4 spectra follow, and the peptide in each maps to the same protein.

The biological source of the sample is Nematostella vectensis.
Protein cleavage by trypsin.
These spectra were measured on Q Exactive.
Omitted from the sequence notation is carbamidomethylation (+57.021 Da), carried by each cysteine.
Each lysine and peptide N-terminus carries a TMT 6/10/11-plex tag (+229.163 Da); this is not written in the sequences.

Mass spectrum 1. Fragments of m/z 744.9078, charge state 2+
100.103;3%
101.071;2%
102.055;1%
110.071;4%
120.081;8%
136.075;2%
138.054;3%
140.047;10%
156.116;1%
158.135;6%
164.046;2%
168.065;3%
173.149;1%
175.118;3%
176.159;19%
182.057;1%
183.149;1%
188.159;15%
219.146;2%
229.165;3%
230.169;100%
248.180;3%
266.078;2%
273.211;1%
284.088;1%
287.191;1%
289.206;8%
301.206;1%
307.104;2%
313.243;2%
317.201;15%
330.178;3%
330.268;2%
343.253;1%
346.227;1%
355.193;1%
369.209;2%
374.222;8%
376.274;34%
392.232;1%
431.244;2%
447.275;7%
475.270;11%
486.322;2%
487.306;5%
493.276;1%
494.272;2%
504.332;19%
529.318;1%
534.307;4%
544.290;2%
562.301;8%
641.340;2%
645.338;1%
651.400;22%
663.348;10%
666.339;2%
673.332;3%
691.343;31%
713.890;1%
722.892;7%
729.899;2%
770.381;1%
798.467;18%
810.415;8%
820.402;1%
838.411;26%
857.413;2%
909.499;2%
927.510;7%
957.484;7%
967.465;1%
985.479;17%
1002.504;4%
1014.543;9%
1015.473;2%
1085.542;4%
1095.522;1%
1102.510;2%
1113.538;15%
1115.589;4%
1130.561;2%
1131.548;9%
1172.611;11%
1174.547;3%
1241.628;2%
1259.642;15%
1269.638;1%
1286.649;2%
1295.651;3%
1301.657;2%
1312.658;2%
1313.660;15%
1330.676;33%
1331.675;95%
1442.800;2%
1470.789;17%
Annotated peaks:
230.169: cleaved tag
376.274: y1
691.343: b5
838.411: b6
651.400: y3
504.332: y2
798.467: y4
985.479: b7
317.201: b1
1113.538: b8
1172.611: y8
475.270: b3
663.348: a5
1014.543: y6
810.415: a6
562.301: b4
289.206: a1
120.081: immonium F
374.222: b2
957.484: a7
447.275: a3
927.510: y5
487.306: y2-NH3
1085.542: a8
1115.589: y7
534.307: a4
673.332: b5-H2O
101.071: immonium Q
544.290: b4-H2O
909.499: y5-H2O
486.322: y2-H2O
346.227: a2
967.465: b7-H2O
102.055: immonium E
1095.522: b8-H2O
820.402: b6-H2O
Sequence: SGTSEFFQK
Confidence in the match: firm
Could also be: none close

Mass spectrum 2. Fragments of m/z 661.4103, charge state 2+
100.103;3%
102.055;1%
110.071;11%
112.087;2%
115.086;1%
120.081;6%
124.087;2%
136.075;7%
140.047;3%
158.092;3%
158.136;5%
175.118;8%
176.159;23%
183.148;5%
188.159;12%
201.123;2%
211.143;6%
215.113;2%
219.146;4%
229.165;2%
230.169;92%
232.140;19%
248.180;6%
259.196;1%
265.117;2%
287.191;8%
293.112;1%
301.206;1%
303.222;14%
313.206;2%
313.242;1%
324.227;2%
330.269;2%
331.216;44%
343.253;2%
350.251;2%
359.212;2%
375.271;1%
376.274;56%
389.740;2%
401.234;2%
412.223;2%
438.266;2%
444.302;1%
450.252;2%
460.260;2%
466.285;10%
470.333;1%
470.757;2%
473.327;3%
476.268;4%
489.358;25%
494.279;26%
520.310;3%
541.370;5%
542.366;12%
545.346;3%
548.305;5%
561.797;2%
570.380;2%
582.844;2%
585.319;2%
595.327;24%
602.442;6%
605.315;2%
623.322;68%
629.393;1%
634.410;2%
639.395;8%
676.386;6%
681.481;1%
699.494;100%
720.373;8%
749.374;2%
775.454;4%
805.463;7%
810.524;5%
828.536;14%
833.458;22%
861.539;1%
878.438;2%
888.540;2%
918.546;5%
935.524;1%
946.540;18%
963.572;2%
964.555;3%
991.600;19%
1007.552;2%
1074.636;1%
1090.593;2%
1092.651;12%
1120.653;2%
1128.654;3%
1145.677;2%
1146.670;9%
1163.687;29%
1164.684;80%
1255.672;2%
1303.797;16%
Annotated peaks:
699.494: y4
230.169: cleaved tag
623.322: b3
376.274: y1
331.216: b1
494.279: b2
489.358: y2
595.327: a3
833.458: b5
991.600: y6
946.540: b6
303.222: a1
828.536: y5
466.285: a2
720.373: b4
805.463: a5
136.075: immonium Y
602.442: y3
211.143: int PL
810.524: y5-H2O
918.546: a6
183.148: int PL-CO
476.268: b2-H2O
324.227: int PLL
350.251: y4(2+)
605.315: b3-H2O
265.117: int YE-CO
681.481: y4-H2O
293.112: int YE
102.055: immonium E
Sequence: TYEPLLK
Confidence in the match: firm
Could also be: none close

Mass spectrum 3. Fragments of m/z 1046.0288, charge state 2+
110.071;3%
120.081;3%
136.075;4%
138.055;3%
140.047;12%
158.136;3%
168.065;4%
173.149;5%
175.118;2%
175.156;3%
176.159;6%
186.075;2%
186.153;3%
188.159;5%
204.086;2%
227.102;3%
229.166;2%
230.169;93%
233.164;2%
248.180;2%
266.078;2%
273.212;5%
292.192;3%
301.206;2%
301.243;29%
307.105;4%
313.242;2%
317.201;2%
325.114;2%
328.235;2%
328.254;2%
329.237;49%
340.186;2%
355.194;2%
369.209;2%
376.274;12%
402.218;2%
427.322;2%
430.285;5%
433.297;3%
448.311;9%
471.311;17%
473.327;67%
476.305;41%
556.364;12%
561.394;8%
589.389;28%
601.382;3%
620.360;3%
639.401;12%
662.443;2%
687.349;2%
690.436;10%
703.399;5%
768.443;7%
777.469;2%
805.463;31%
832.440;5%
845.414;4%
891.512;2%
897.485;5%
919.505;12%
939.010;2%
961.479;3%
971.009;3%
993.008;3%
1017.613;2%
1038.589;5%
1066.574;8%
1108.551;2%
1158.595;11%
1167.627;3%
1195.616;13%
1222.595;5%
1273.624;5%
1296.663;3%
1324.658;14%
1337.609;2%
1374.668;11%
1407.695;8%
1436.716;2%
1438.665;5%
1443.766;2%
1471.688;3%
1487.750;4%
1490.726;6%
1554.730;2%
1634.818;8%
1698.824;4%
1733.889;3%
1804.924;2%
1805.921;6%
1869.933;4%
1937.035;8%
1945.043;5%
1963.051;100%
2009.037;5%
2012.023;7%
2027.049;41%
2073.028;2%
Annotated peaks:
230.169: cleaved tag
473.327: y2
329.237: b1
476.305: b2
805.463: b5
301.243: a1
589.389: b3
1324.658: b9
1195.616: b8
556.364: y3-CH4SO
376.274: y1
919.505: b6
690.436: b4
448.311: a2
1407.695: b10-CH4SO
561.394: a3
1066.574: b7
832.440: y5-CH4SO
1438.665: y10-CH4SO
703.399: y4-CH4SO
1222.595: y8-CH4SO
1698.824: y12-CH4SO
120.081: immonium F
1296.663: a9
620.360: y3
1471.688: b10
961.479: y6-CH4SO
1167.627: a8
1554.730: b11-CH4SO
891.512: a6
1108.551: y7-CH4SO
662.443: a4
777.469: a5
Sequence: VFITDNFEEM(+15.99)M(+15.99)PK
Confidence in the match: firm
Could also be: none close

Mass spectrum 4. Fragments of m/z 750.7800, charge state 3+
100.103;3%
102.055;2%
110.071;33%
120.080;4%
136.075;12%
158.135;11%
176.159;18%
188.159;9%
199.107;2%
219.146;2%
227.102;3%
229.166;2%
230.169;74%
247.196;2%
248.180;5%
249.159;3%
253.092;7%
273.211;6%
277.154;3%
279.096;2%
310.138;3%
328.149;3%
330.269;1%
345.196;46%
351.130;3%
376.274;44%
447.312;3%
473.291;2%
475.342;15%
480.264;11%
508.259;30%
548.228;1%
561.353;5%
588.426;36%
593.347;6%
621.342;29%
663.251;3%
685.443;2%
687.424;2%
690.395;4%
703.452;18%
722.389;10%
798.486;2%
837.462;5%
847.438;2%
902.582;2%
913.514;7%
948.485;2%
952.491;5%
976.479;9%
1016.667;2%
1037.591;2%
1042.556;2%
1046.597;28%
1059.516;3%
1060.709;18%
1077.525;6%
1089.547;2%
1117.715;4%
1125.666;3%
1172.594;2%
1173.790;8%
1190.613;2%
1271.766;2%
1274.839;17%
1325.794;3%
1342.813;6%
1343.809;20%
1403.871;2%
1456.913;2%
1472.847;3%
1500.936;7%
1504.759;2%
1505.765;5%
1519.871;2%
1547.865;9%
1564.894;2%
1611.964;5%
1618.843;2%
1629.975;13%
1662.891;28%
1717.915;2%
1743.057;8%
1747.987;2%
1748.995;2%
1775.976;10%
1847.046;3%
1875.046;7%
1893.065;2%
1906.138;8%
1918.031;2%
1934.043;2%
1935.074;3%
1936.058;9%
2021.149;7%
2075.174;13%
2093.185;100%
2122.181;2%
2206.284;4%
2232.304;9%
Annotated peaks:
230.169: cleaved tag
345.196: b1
376.274: y1
588.426: y3
508.259: b2
621.342: b3
1662.891: b10
1060.709: y5
703.452: y4
1274.839: y7
475.342: y2
1629.975: y10
136.075: immonium Y
480.264: a2
1775.976: b11
1547.865: b9
976.479: b6
1173.790: y6
1906.138: y12
1743.057: y11
913.514: int PETIKD
1875.046: b12
1500.936: y9
1077.525: b7
593.347: a3
1611.964: y10-H2O
227.102: int EP
310.138: int PET-H2O
328.149: int PET
277.154: int YL
249.159: int YL-CO
1125.666: prec(2+)
1847.046: a12
1059.516: b7-H2O
798.486: int PETIK
1190.613: b8
1748.995: a11 isotope
1403.871: y8
847.438: b5
1172.594: b8-H2O
685.443: y4-H2O
1519.871: a9
687.424: int TIKD
948.485: a6
102.055: immonium E
1747.987: a11
199.107: int EP-CO
473.291: int KD
Sequence: DYLEPETIKDLVK
Confidence in the match: firm
Could also be: none close

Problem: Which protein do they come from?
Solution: Histidine kinase/HSP90-like ATPase domain-containing protein (NEMVEDRAFT_v1g181671, A7RT97).

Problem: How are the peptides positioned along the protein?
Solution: SGTSEFFQK (172-180), DYLEPETIKDLVK (259-271), VFITDNFEEMMPK (432-444), TYEPLLK (631-637).

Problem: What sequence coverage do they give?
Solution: The peptides include 42 of the 847 residues of the protein (5%).